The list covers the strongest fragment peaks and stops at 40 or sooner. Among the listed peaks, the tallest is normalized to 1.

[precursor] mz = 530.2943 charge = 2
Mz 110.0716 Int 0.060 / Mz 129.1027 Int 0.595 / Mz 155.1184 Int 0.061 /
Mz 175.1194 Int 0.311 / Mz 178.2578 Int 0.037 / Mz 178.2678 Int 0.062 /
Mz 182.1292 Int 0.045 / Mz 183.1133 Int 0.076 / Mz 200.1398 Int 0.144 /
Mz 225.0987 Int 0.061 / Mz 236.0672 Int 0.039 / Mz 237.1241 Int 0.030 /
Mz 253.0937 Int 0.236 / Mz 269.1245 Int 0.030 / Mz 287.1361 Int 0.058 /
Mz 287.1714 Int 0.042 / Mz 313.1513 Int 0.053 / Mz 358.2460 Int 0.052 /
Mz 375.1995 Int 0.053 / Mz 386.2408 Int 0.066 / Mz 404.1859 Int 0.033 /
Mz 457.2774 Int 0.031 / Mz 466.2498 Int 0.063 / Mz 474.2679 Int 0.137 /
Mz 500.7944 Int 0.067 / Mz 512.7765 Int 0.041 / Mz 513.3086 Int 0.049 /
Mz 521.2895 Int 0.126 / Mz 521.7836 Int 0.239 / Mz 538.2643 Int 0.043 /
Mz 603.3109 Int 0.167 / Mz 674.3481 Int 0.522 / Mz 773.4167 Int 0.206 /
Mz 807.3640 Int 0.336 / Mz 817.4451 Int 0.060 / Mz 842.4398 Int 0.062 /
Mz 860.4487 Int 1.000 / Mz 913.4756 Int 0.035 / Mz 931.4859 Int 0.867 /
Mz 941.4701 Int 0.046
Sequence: KASVAEVAER
Match probability: 0.99
Mass error: +1.9 ppm
Protein match: Fructose-bisphosphate aldolase (fbaB, Q2K4I0)
Species: Rhizobium etli
Neutral mass: 1058.574 Da
Order taken from the database: A8-E9
Fragment ions:
175.1194	y_1
182.1292	b_2-H2O
183.1133	b_2-NH3
200.1398	b_2
287.1361	y_2-NH3
287.1714	b_3
358.2460	a_4
375.1995	y_3
386.2408	b_4
457.2774	b_5
466.2498	y_9^2
474.2679	y_4
521.2895	precursor-H2O^2
521.7836	precursor-NH3^2
603.3109	y_5
674.3481	y_6
773.4167	y_7
842.4398	y_8-H2O
860.4487	y_8
913.4756	y_9-H2O
931.4859	y_9

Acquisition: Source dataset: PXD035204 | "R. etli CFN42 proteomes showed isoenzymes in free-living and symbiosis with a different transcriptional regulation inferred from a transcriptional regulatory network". This one is from Rhizobium etli CFN 42. Sample details: strain: CFN42; material: free-living cells; setting: free-living culture; time: 6 h growth; medium: minimal medium with ammonium chloride and succinate. Proteins were proteolysed with trypsin. Acquisition: HCD on LTQ.